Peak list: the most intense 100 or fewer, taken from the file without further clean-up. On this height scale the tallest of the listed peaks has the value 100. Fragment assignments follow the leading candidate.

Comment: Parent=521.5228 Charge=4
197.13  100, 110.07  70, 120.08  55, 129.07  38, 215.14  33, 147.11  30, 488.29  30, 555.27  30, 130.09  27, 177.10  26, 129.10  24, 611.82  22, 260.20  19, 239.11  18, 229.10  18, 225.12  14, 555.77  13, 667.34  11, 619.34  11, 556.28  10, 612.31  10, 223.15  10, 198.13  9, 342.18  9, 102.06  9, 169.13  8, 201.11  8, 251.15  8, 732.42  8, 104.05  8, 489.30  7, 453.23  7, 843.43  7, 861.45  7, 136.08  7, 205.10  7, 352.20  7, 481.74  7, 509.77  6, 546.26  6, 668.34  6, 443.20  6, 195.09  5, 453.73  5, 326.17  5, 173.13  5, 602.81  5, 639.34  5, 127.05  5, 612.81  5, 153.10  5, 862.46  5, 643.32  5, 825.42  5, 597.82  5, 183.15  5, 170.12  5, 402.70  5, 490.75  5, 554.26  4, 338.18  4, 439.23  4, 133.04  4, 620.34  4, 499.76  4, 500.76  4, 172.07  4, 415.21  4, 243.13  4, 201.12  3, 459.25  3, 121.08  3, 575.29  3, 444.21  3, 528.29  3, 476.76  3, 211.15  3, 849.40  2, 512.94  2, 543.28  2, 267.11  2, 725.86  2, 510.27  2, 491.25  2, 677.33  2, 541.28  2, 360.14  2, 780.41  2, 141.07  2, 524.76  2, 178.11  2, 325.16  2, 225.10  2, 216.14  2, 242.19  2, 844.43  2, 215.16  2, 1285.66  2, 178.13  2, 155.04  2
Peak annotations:
m/z 147.11: y1
m/z 260.20: y2
m/z 488.29: y4
m/z 619.34: y5
m/z 732.42: y6
m/z 861.45: y7
m/z 1285.66: y11
m/z 243.13: b2
m/z 611.82: b11^2+
m/z 129.10: y1-H2O
m/z 130.09: y1-NH3
m/z 242.19: y2-H2O
m/z 225.12: b2-H2O
m/z 780.41: b7-H2O
m/z 602.81: b11-H2O^2+
m/z 102.06: a1
m/z 215.14: a2
m/z 173.13: int IS-CO
m/z 177.10: int GF-CO
m/z 201.11: int MP-CO
m/z 201.12: int IS
m/z 205.10: int GF
m/z 223.15: int HI-CO
m/z 229.10: int MP
m/z 239.11: int TH
m/z 251.15: int HI
m/z 267.11: int HE
m/z 338.18: int HIS
m/z 342.18: int LMP
m/z 352.20: int THI
m/z 360.14: int MPM
m/z 439.23: int THIS
m/z 443.20: int GFTH
m/z 104.05: immonium M
m/z 110.07: immonium H
m/z 120.08: immonium F
m/z 121.08: immonium F isotope
m/z 178.11: int GF-CO isotope
m/z 216.14: a2 isotope
m/z 489.30: y4 isotope
m/z 612.31: b11^2+ isotope
m/z 612.81: b11^2+ 2nd isotope
m/z 620.34: y5 isotope
m/z 862.46: y7 isotope
Possible sequences: {"EIGFTHISLSHELMPMIK": "99%"}
Chemical formula: C94H151N23O26S2
Precursor mass error: -1.0 ppm
Matched intensity: 58%
Backbone bonds with an ion: 8 of 17
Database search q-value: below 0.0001
From protein: 5-oxoprolinase (NCU04569, V5INS7)
Position in protein: 229-246
Precursor neutral mass: 2082.062 Da
Residues whose order the peaks leave open: E1-I2, G3-I7, S8-H11, P15-M16

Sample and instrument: Sample organism: Neurospora crassa. Sample details: strain: FGSC 2489; genotype: wild type; medium: Vogel's salts, pre-grown on 2% sucrose; treatment: D-galacturonic acid + L-rhamnose; dose: 1 mM each; time: 2 minute. Protein cleavage by trypsin. Measured on Q Exactive.